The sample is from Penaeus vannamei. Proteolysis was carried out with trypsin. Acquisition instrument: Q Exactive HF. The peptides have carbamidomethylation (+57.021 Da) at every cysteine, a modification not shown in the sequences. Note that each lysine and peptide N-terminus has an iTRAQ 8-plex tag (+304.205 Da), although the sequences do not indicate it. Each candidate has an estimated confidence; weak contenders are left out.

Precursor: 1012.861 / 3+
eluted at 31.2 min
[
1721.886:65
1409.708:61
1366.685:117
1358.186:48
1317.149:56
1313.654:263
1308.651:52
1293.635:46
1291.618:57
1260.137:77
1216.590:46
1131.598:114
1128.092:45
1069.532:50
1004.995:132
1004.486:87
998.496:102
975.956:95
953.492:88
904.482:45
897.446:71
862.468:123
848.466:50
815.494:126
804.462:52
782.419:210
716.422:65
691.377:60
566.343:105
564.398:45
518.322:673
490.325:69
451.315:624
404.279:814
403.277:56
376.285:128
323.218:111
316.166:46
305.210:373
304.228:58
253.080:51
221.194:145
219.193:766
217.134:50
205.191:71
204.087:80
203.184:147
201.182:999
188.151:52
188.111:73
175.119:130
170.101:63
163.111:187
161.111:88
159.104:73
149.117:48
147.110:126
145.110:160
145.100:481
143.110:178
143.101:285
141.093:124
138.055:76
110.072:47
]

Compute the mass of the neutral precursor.
M = (m/z − 1.00728) × 3 = 3035.561 Da.

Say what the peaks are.
451.32: y1
566.34: y2
782.42: y4
897.45: y5
998.50: y6
1069.53: y7
1216.59: y8
1313.65: y9
953.49: y11²⁺
1260.14: y17²⁺
1317.15: y18²⁺
404.28: b1
518.32: b2
716.42: b4
815.49: b5
1131.60: b8
1291.62: b9
862.47: b10²⁺
1128.09: b15²⁺
1293.64: b18²⁺
1308.65: y18-NH3²⁺
376.29: a1
490.33: a2
316.17: int(PFA)

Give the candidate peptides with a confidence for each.
VNPTVNSDCKPFATDSEDK (prob. 0.99)

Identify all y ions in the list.
y1, y2, y4, y5, y6, y7, y8, y9, y11, y17 and y18.

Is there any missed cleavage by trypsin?
No.

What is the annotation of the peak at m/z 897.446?
Assignment for m/z 897.446: y5, i.e. the last 5 residues (DSEDK), charge 1+.